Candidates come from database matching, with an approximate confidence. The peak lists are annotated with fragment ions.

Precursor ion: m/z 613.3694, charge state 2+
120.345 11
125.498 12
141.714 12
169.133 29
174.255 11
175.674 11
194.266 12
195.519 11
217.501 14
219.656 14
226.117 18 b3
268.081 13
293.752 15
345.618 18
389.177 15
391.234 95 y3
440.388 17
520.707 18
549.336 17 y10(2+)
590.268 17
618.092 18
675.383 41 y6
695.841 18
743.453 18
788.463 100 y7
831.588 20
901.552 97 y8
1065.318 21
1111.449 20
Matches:
1. AGPVLIAVNPFK: secure
Chemical formula: C59H96N14O14 | Matched intensity: 50% | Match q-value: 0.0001 | Measured neutral mass: 1224.724 Da

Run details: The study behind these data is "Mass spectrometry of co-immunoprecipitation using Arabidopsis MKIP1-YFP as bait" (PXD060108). The specimen is from Arabidopsis thaliana. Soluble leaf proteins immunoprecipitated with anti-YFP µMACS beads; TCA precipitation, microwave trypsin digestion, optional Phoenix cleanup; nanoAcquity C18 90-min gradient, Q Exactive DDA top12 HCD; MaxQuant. Conditions of this sample: strain: Col-0; extract: anti-YFP co-immunoprecipitate. Digestion enzyme: trypsin. The spectra were recorded on Q Exactive. Processing: isotope clusters collapsed and converted to charge 1; other peaks left as measured.